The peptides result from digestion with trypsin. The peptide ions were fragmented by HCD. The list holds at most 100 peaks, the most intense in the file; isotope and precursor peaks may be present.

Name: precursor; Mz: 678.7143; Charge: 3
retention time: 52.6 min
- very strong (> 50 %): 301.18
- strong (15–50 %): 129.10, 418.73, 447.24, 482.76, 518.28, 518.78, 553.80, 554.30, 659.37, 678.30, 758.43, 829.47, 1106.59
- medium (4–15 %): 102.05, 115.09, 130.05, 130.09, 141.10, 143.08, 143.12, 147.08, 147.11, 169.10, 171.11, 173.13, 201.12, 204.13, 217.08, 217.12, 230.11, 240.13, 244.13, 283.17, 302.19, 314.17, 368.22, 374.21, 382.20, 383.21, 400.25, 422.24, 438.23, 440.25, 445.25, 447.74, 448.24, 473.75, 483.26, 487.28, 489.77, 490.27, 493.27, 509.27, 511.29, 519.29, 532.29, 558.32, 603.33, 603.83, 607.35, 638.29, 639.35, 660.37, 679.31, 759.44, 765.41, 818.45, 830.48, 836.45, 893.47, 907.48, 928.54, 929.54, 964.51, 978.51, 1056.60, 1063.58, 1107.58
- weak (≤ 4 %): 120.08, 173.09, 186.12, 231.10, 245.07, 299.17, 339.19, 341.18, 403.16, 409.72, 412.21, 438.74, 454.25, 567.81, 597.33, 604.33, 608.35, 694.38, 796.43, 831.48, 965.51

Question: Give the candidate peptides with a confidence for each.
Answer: AAPAAKPAASAAGAVAVTASVPGK
Confidence in the match: 95%

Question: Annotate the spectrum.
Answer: a(2) = 115.09, y(1)-H2O = 129.10, y(1)-NH3 = 130.09, int. AP-CO = 141.10, b(2) = 143.08, int. AV-CO = 143.12, y(1) = 147.11, int. AP = 169.10, int. AV = 171.11, int. TA = 173.09, int. VT-CO = 173.13, y(2)-H2O = 186.12, int. VT = 201.12, y(2) = 204.13, int. AAS = 230.11, b(3) = 240.13, y(3)-H2O = 283.17, int. AGAV = 299.17, y(3) = 301.18, y(3)+i = 302.19, int. SVPG = 341.18, int. PAAK = 368.22, b(5) = 382.20, y(4) = 400.25, b(10)-H2O²⁺ = 409.72, b(10)²⁺ = 418.73, b(11)-H2O²⁺ = 445.25, b(11)²⁺ = 454.25, y(5) = 487.28, b(12)²⁺ = 489.77, b(12)²⁺+i = 490.27, b(6)-NH3 = 493.27, b(13)-H2O²⁺ = 509.27, b(13)²⁺ = 518.28, b(13)²⁺+i = 518.78, b(13)²⁺+2i = 519.29, b(14)²⁺ = 553.80, b(14)²⁺+i = 554.30, y(6) = 558.32, b(15)²⁺ = 603.33, b(15)²⁺+i = 603.83, b(15)²⁺+2i = 604.33, b(7) = 607.35, b(7)+i = 608.35, y(7) = 659.37, y(7)+i = 660.37, y(8) = 758.43, y(8)+i = 759.44, b(19)-H2O²⁺ = 765.41, b(10)-H2O = 818.45, y(9) = 829.47, y(9)+i = 830.48, y(9)+2i = 831.48, b(10) = 836.45, b(11) = 907.48, y(10) = 928.54, y(10)+i = 929.54, y(12) = 1056.60, b(14) = 1106.59, b(14)+i = 1107.58